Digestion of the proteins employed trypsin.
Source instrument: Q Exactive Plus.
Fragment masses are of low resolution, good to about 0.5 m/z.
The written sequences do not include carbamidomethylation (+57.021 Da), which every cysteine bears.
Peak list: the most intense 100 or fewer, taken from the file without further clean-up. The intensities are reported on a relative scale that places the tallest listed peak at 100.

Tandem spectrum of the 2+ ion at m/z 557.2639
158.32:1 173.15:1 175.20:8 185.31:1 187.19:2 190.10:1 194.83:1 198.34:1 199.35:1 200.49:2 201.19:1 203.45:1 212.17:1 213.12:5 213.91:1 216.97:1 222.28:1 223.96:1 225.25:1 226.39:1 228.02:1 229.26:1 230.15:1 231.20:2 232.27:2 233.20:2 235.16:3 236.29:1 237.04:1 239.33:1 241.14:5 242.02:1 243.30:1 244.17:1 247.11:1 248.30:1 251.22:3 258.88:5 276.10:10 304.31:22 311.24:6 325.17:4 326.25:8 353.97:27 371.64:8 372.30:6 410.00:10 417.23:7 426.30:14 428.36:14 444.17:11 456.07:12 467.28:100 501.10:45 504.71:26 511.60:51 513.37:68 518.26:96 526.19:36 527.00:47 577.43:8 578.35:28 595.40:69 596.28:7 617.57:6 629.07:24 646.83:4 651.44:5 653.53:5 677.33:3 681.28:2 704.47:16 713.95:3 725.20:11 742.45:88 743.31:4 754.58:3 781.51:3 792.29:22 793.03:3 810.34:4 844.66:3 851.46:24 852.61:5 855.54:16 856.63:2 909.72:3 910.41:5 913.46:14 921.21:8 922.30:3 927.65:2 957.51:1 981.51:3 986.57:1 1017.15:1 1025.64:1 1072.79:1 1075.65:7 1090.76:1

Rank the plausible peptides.
  EEIFQYER (0.99)

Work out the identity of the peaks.
175.20 is y1, 231.20 is a2, 241.14 is b2-H2O, 304.31 is y2, 371.64 is y5²⁺, 372.30 is b3, 428.36 is y6²⁺, 467.28 is y3, 577.43 is y4-H2O, 578.35 is y4-NH3, 595.40 is y4, 596.28 is y4+i, 742.45 is y5, 743.31 is y5+i, 810.34 is b6, 855.54 is y6, 856.63 is y6+i

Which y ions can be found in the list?
y1, y2, y3, y4, y5 and y6.

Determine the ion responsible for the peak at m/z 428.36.
The ion y6²⁺ accounts for m/z 428.36: the last 6 residues (IFQYER), charge 2+.